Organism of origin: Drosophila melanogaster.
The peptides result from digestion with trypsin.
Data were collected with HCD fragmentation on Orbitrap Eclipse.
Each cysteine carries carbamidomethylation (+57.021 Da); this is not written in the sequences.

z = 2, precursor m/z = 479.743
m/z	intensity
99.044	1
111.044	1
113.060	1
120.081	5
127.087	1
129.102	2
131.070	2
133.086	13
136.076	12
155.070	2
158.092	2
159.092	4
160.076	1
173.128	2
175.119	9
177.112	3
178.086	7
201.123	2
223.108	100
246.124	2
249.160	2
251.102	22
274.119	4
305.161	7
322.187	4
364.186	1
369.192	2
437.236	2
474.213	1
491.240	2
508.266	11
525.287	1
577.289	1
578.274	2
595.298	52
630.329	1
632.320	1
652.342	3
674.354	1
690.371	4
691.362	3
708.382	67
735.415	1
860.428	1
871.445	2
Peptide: SYLSWFR (firm)
Mods: none
Elemental formula: C47H63N11O11
Share of listed intensity explained: 86%
Cleavages seen: 6 of 6
Precursor neutral mass: 957.471 Da
Cleavage: one end was not made by the enzyme
Residues the ladder does not order: none
Fragment ions: 223.108: a2, 708.382: y5, 595.298: y4, 251.102: b2, 136.076: immonium Y, 508.266: y3, 175.119: y1, 305.161: y2-NH3, 120.081: immonium F, 159.092: immonium W, 322.187: y2, 274.119: int(SW), 690.371: y5-H2O, 691.362: y5-NH3, 491.240: y3-NH3, 246.124: int(SW-CO), 871.445: y6, 158.092: y1-NH3, 201.123: int(LS), 578.274: y4-NH3, 173.128: int(LS-CO), 364.186: b3, 577.289: y4-H2O